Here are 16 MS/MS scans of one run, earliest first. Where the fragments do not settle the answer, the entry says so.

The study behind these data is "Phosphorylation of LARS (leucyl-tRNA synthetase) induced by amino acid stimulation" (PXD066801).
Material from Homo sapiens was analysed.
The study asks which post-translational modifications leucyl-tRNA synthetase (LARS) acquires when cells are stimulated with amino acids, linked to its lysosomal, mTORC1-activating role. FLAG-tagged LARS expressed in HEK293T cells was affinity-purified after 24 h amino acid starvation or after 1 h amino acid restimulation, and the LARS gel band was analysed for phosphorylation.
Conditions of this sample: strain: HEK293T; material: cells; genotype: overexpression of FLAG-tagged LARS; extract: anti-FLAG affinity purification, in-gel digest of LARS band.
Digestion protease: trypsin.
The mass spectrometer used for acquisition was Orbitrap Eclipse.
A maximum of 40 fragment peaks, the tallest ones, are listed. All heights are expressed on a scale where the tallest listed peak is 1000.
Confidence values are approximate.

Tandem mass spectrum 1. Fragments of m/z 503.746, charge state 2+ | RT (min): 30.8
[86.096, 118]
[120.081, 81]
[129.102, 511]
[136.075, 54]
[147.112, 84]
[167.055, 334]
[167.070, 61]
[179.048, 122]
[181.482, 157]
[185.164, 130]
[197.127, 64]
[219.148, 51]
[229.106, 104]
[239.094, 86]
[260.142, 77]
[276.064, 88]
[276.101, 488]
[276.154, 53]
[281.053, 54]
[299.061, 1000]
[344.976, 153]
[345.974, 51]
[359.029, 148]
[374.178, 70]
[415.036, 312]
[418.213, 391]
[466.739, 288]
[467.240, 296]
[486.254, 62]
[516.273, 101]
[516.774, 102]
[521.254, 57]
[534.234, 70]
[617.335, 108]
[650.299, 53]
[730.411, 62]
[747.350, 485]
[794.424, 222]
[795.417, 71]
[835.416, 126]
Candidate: MKPEMWGK, leaning
Peak assignments: 129.102 = y1-H2O | 147.112 = y1 | 260.142 = b2 | 374.178 = y6^2 | 521.254 = y4 | 650.299 = y5 | 747.350 = y6

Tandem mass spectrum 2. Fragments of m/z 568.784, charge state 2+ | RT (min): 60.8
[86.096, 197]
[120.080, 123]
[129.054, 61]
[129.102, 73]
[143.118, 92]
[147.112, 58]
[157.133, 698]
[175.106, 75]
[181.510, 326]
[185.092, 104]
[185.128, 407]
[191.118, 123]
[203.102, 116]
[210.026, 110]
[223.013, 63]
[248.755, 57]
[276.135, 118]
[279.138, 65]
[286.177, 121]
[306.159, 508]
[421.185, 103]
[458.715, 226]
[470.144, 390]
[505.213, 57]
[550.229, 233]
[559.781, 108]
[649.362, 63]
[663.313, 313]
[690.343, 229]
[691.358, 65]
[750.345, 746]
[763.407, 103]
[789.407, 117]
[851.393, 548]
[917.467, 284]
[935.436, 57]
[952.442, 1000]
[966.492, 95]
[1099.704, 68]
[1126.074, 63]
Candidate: ALTTSLEDMR, confident
Mods: none | Formula: C46H81N13O18S | Monoisotopic mass: 1135.5543 Da | Share of listed intensity explained: 63% | Backbone bonds with an ion: 7 of 9 | Peptide ends: one end was not made by the enzyme | Order not fixed by the main ion series: A1-L2, M9-R10
Peak assignments: 86.096 = L/I immonium | 157.133 = a2 | 175.106 = int. TT-CO | 185.092 = int. TT-H2O | 185.128 = b2 | 203.102 = int. TT | 286.177 = b3 | 306.159 = y2 | 421.185 = y3 | 550.229 = y4 | 559.781 = prec-H2O^2 | 663.313 = y5 | 750.345 = y6 | 851.393 = y7 | 952.442 = y8

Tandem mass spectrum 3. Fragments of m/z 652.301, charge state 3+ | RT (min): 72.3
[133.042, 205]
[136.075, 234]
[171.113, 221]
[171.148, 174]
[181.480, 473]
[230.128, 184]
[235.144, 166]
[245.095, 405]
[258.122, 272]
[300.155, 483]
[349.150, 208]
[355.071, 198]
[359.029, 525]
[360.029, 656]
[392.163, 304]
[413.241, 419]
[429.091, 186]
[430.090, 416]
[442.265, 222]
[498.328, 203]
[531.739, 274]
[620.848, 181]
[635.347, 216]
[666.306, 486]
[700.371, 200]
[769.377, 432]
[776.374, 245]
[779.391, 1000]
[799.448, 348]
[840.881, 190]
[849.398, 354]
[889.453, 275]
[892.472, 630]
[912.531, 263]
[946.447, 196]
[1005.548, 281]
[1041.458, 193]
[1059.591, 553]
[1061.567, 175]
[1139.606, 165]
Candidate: AWC(+57.02)PDGEHILTATC(+57.02)APR, leaning
Peak assignments: 133.042 = C(cam) immonium | 230.128 = a2 | 258.122 = b2 | 769.377 = y14^2 | 776.374 = y7 | 840.881 = y15-NH3^2 | 849.398 = y15^2 | 889.453 = y8 | 1139.606 = y10

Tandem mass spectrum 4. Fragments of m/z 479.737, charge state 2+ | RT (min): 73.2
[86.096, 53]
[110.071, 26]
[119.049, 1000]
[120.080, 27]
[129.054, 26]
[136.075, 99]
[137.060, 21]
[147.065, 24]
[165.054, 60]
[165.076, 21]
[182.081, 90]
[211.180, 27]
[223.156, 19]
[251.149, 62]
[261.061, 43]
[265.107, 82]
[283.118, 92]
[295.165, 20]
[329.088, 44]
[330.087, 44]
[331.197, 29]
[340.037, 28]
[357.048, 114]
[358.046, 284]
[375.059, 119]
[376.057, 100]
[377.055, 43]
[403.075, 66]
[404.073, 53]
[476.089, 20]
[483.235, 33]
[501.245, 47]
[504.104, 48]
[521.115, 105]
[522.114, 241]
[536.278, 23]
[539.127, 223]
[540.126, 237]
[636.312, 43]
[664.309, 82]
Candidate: LWSNYLY, tentative
Peak assignments: 86.096 = L/I immonium | 136.075 = Y immonium | 182.081 = y1 | 295.165 = y2 | 483.235 = b4-H2O | 501.245 = b4 | 636.312 = a5 | 664.309 = b5

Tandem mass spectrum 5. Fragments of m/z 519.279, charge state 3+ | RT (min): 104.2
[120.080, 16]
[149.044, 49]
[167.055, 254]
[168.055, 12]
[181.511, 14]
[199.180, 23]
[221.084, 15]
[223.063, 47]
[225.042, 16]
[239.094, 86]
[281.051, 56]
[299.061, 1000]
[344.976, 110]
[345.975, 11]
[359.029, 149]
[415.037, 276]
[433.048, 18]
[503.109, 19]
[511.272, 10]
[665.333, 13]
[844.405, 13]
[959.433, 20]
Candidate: LLSGLLDAFDGHAAR, fairly confident
Mods: none | Formula: C69H110N20O21 | Monoisotopic mass: 1554.8154 Da | Share of listed intensity explained: 4% | Backbone bonds with an ion: 4 of 14 | Peptide ends: one end was not made by the enzyme | Order not fixed by the main ion series: S3-L6, A8-D10, G11-R15
Peak assignments: 120.080 = F immonium | 199.180 = a2 | 511.272 = y5 | 665.333 = y13^2 | 844.405 = y8 | 959.433 = y9

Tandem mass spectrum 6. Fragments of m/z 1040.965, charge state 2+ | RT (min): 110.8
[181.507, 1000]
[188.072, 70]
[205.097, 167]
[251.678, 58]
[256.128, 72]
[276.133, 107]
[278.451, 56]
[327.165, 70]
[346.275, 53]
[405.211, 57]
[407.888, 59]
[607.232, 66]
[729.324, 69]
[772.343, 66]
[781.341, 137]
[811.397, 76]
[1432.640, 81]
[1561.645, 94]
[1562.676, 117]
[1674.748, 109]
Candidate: SPAAEC(+57.02)LSEKETEELMAW, fairly confident
Mods: carbamidomethylation on C6 | Formula: C88H137N21O33S2 | Monoisotopic mass: 2079.9129 Da | Share of listed intensity explained: 35% | Backbone bonds with an ion: 8 of 17 | Peptide ends: one end was not made by the enzyme | Order not fixed by the main ion series: S1-A3, E5-L7, S8-E13
Peak assignments: 205.097 = y1 | 256.128 = b3 | 276.133 = y2 | 327.165 = b4 | 729.324 = b7 | 781.341 = b14^2 | 1432.640 = b13 | 1561.645 = b14 | 1674.748 = b15

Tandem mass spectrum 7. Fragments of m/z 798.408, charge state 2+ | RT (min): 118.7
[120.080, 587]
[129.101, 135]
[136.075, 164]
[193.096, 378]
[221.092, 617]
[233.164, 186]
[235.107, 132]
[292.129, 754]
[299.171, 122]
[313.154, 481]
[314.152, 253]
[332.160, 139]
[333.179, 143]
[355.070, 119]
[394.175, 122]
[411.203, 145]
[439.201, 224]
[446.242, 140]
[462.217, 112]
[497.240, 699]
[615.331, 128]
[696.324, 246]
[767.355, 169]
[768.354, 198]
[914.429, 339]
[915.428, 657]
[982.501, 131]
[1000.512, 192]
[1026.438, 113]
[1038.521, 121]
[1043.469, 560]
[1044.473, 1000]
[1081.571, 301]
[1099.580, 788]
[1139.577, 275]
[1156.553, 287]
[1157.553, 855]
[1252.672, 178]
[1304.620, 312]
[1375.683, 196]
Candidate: KPVTDC(+57.02)VISVPSFF, tentative
Peak assignments: 120.080 = F immonium | 313.154 = y2 | 314.152 = int. PSF-H2O | 332.160 = int. PSF | 497.240 = y4 | 982.501 = b9-H2O | 1000.512 = b9 | 1081.571 = b10-H2O | 1099.580 = b10

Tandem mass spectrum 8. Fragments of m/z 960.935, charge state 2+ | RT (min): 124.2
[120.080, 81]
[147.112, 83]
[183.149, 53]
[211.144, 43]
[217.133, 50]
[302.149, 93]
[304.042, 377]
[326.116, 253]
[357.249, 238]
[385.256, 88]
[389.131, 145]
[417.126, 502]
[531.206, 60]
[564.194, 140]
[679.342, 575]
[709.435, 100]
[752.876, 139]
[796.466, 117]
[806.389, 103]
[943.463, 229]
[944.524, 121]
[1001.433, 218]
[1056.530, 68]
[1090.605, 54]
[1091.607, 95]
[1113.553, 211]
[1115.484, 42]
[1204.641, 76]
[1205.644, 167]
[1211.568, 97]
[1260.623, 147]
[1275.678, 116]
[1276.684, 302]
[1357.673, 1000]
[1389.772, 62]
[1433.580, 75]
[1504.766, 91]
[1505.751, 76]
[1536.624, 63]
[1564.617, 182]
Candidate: C(+39.99)C(+57.02)LFPFGLHC(+57.02)TGMPIK, fairly confident
Mods: cyclised carbamidomethylation on C1, carbamidomethylation on C2 and carbamidomethylation on C10 | Monoisotopic mass: 1919.8555 Da | Share of listed intensity explained: 65% | Backbone bonds with an ion: 10 of 15 | Order not fixed by the main ion series: C1-C2, L8-H9, C10-G12, P14-I15
Peak assignments: 120.080 = F immonium | 147.112 = y1 | 183.149 = int. PI-CO | 211.144 = int. PI | 302.149 = int. PFG | 304.042 = b2 | 357.249 = y3 | 389.131 = a3 | 417.126 = b3 | 564.194 = b4 | 679.342 = y12^2 | 752.876 = y13^2 | 806.389 = y7 | 1056.530 = y9 | 1113.553 = y10 | 1115.484 = b9 | 1260.623 = y11 | 1357.673 = y12 | 1433.580 = b12 | 1536.624 = a13 | 1564.617 = b13

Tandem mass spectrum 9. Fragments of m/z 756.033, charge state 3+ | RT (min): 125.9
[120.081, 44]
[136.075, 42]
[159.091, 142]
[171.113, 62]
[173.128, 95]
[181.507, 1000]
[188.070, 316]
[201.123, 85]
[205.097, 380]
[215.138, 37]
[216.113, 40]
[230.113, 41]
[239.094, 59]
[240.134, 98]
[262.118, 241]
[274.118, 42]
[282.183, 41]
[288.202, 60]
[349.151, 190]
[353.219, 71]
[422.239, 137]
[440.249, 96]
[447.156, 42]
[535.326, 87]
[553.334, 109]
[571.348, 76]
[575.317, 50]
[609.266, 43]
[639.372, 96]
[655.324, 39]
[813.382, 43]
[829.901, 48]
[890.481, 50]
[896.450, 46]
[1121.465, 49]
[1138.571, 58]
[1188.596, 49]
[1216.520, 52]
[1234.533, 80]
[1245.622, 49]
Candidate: VASISLPTSC(+57.02)ASAGTQC(+57.02)LISGW, fairly confident
Mods: carbamidomethylation on C10 and carbamidomethylation on C17 | Formula: C96H156N26O33S2 | Monoisotopic mass: 2265.0770 Da | Share of listed intensity explained: 37% | Backbone bonds with an ion: 7 of 21 | Peptide ends: one end was not made by the enzyme | Order not fixed by the main ion series: V1-A2, S3-L6, P7-A13, G14-C17
Peak assignments: 159.091 = W immonium | 171.113 = b2 | 205.097 = y1 | 230.113 = int. ASA | 240.134 = b3-H2O | 262.118 = y2 | 349.151 = y3 | 353.219 = b4-H2O | 440.249 = b5-H2O | 553.334 = b6-H2O | 571.348 = b6 | 575.317 = y5 | 1245.622 = b13

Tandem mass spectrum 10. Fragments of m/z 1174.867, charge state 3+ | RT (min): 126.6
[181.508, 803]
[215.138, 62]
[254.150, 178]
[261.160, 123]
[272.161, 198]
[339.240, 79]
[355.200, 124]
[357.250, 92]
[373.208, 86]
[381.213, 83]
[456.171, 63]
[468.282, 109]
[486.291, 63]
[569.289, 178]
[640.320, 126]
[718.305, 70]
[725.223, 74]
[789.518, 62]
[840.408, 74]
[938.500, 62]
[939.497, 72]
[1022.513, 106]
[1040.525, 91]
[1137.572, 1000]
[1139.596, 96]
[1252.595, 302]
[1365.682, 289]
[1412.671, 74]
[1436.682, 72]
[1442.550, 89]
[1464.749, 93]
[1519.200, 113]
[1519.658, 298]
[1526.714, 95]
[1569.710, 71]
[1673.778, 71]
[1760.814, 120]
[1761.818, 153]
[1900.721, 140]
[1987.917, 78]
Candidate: LGTITPDGADVYSYDEDDMVLDPSLAEHLSHF, fairly confident
Mods: none | Formula: C155H228N36O56S | Monoisotopic mass: 3521.5821 Da | Share of listed intensity explained: 49% | Backbone bonds with an ion: 9 of 31 | Peptide ends: one end was not made by the enzyme | Order not fixed by the main ion series: L1-T3, I4-T5, P6-V11, Y12-M19, P23-L25, A26-E27, H28-F32
Peak assignments: 215.138 = int. TI | 254.150 = b3-H2O | 272.161 = b3 | 373.208 = int. GTIT | 456.171 = int. PDGAD | 468.282 = b5-H2O | 486.291 = b5 | 569.289 = y10^2 | 640.320 = y5 | 840.408 = y7 | 1022.513 = b11-H2O | 1040.525 = b11 | 1137.572 = y10 | 1252.595 = y11 | 1365.682 = y12 | 1464.749 = y13

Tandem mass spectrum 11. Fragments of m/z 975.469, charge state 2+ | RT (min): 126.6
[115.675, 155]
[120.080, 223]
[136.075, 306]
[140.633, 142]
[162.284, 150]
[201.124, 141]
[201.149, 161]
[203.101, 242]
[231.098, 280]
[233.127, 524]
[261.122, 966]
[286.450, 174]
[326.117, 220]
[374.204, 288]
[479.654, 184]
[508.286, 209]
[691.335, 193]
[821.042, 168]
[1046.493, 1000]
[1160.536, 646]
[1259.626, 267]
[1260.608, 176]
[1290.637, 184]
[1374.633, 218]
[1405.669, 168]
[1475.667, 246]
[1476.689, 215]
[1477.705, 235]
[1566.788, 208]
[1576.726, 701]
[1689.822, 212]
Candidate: (+26.02)-SFITTDVNPYYDSFVR, leaning
Peak assignments: 120.080 = F immonium | 136.075 = Y immonium | 203.101 = int. TT | 233.127 = a2 | 261.122 = b2 | 374.204 = b3 | 508.286 = y4 | 691.335 = b6 | 1046.493 = y8 | 1160.536 = y9 | 1259.626 = y10 | 1374.633 = y11 | 1475.667 = y12 | 1576.726 = y13 | 1689.822 = y14

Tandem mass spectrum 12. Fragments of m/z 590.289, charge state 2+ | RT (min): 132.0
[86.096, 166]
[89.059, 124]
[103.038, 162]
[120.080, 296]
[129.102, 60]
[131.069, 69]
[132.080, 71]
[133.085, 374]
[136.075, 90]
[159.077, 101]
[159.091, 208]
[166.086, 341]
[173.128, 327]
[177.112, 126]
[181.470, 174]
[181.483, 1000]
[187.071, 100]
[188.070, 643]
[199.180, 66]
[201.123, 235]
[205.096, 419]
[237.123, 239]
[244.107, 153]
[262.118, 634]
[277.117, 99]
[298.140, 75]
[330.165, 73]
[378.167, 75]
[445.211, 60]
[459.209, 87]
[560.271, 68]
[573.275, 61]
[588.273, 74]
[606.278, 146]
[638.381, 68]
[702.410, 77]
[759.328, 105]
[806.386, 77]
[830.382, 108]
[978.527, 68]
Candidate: DAAGIAMEAIAF, fairly confident
Mods: none | Formula: C52H82N12O17S | Monoisotopic mass: 1178.5642 Da | Share of listed intensity explained: 18% | Backbone bonds with an ion: 4 of 11 | Peptide ends: one end was not made by the enzyme | Order not fixed by the main ion series: D1-A2, A3-E8, A9-I10
Peak assignments: 86.096 = L/I immonium | 120.080 = F immonium | 159.077 = a2 | 166.086 = y1 | 187.071 = b2 | 237.123 = y2 | 759.328 = b8

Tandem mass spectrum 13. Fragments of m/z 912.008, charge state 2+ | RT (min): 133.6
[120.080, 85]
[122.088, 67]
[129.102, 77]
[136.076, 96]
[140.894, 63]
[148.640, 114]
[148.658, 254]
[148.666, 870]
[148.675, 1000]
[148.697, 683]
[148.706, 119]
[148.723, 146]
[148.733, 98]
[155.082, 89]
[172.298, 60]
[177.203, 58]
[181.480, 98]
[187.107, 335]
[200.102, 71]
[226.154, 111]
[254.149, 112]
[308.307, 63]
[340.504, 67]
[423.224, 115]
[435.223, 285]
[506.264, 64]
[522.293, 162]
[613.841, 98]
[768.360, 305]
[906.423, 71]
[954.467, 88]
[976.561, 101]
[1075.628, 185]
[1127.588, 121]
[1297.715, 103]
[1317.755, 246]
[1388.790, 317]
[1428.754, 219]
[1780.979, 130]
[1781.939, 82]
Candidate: GAALATLIHQVLEAPGVY, fairly confident
Mods: none | Formula: C84H135N21O24 | Monoisotopic mass: 1821.9989 Da | Share of listed intensity explained: 18% | Backbone bonds with an ion: 5 of 17 | Peptide ends: one end was not made by the enzyme | Order not fixed by the main ion series: G1-A3, L4-Q10, L12-E13, P15-Y18
Peak assignments: 136.076 = Y immonium | 200.102 = b3 | 435.223 = y4 | 506.264 = y5 | 976.561 = b10 | 1075.628 = b11 | 1317.755 = b13 | 1388.790 = b14

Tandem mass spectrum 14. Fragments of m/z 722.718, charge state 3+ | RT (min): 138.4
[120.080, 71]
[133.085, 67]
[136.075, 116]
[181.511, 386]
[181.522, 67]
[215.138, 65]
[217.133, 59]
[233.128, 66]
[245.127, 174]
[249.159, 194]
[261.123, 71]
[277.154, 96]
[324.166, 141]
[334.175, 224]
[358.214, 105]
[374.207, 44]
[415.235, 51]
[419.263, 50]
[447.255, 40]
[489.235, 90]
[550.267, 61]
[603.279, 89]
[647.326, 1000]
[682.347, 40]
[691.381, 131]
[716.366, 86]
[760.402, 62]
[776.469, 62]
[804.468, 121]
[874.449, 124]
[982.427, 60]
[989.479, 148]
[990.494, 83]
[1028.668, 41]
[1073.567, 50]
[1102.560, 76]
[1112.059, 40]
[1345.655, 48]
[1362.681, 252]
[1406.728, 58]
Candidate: YIGLPFIPYLDNLPNFNR, confident
Mods: none | Formula: C105H152N24O26 | Monoisotopic mass: 2165.1310 Da | Share of listed intensity explained: 80% | Backbone bonds with an ion: 11 of 17 | Peptide ends: one end was not made by the enzyme | Order not fixed by the main ion series: Y1-I2, P5-F6, P8-Y9, N15-R18
Peak assignments: 120.080 = F immonium | 136.075 = Y immonium | 217.133 = int. PF-CO | 233.128 = int. PY-CO | 245.127 = int. PF | 249.159 = a2 | 261.123 = int. PY | 277.154 = b2 | 324.166 = y5^2 | 334.175 = b3 | 358.214 = int. LPF | 374.207 = int. IPY | 415.235 = int. GLPF | 419.263 = a4 | 447.255 = b4 | 489.235 = int. PYLD | 550.267 = y4 | 603.279 = int. PYLDN | 647.326 = y5 | 691.381 = b6 | 760.402 = y6 | 776.469 = a7 | 804.468 = b7 | 874.449 = y7 | 989.479 = y8 | 1102.560 = y9 | 1345.655 = y11-NH3 | 1362.681 = y11 | 1406.728 = b12

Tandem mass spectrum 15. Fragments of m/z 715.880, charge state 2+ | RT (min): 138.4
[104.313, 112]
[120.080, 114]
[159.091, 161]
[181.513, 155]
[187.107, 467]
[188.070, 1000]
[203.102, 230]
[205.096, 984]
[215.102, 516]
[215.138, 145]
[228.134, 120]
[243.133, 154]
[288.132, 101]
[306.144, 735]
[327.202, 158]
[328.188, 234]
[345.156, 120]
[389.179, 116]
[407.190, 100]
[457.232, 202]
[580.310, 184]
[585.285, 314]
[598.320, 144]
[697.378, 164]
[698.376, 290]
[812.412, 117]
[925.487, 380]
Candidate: DVIEQLNLVTTW, confident
Mods: none | Formula: C65H103N15O21 | Monoisotopic mass: 1429.7453 Da | Share of listed intensity explained: 73% | Backbone bonds with an ion: 10 of 11 | Peptide ends: one end was not made by the enzyme | Order not fixed by the main ion series: D1-V2
Peak assignments: 159.091 = W immonium | 187.107 = a2 | 203.102 = int. TT | 205.096 = y1 | 215.102 = b2 | 215.138 = int. IE-CO | 228.134 = int. LN | 243.133 = int. IE | 288.132 = y2-H2O | 306.144 = y2 | 327.202 = int. NLV | 328.188 = b3 | 389.179 = y3-H2O | 407.190 = y3 | 457.232 = b4 | 585.285 = b5 | 698.376 = b6 | 812.412 = b7 | 925.487 = b8

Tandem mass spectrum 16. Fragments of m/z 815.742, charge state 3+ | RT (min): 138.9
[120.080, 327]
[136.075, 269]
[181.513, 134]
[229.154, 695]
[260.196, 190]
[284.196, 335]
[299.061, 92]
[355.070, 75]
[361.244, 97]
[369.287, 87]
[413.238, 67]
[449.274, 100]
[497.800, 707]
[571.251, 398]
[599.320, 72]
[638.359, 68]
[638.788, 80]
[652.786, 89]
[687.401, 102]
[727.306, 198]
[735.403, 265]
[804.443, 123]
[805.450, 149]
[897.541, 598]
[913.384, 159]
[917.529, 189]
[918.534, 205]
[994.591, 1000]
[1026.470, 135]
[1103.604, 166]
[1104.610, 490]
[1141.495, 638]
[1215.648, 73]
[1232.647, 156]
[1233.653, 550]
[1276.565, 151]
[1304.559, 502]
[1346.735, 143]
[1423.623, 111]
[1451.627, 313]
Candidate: no confident match